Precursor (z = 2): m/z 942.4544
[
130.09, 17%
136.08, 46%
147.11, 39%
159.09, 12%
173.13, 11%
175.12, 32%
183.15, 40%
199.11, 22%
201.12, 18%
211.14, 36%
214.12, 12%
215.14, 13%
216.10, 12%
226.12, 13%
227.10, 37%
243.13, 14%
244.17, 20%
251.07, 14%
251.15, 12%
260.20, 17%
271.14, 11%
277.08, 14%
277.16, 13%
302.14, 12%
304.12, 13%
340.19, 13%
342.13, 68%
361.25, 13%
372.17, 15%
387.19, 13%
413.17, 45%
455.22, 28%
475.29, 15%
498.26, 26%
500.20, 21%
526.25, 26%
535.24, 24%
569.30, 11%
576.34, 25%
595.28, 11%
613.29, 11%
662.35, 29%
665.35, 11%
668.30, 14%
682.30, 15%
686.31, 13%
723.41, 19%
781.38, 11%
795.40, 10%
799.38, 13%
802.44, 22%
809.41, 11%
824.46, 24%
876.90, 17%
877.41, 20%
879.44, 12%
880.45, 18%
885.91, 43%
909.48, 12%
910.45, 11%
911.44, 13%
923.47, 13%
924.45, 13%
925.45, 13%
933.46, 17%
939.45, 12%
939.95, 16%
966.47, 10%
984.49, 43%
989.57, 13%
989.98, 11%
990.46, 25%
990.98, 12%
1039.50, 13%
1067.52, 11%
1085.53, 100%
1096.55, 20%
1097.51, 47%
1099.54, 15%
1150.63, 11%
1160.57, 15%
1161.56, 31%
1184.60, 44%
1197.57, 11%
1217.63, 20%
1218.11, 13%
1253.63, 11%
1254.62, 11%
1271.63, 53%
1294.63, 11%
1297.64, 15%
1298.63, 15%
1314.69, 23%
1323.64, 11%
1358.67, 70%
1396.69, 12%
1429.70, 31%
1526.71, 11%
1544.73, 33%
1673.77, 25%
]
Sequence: LPEDASSVTC[+57.0215]TFTNTLK [confident]
PTMs: carbamidomethylation on C10
Elemental formula: C80H130N20O30S
Monoisotopic mass: 1882.8982 Da
Precursor mass error: -2.1 ppm
Intensity explained: 57%
Identified fragments: y1-NH3+ (130.09) | y1+ (147.11) | VT-CO internal (173.13) | a2+ (183.15) | PE-CO internal (199.11) | VT internal (201.12) | b2+ (211.14) | TL internal (215.14) | TN internal (216.10) | PE internal (227.10) | y2+ (260.20) | b3+ (340.19) | PED internal (342.13) | y3+ (361.25) | PEDA internal (413.17) | b4+ (455.22) | y4+ (475.29) | a5+ (498.26) | PEDAS internal (500.20) | b5+ (526.25) | y5+ (576.34) | b6-H2O+ (595.28) | b6+ (613.29) | b7-H2O+ (682.30) | y6+ (723.41) | b8-H2O+ (781.38) | b8+ (799.38) | y7+ (824.46) | y16-H2O++ (876.90) | y16-NH3++ (877.41) | y16++ (885.91) | prec-H2O++ (933.46) | y8-H2O+ (966.47) | y8+ (984.49) | y9-H2O+ (1067.52) | y9+ (1085.53) | y10+ (1184.60) | y11-H2O+ (1253.63) | y11-NH3+ (1254.62) | y11+ (1271.63) | y12+ (1358.67) | y13+ (1429.70) | y14-H2O+ (1526.71) | y14+ (1544.73) | y15+ (1673.77)

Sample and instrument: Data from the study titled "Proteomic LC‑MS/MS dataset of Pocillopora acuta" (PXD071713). Source species: Pocillopora acuta. Sample conditions: material: whole larvae (pool of 10); time: stage 4 settler. Proteins were cut into peptides with trypsin. Acquisition: HCD on Q Exactive HF.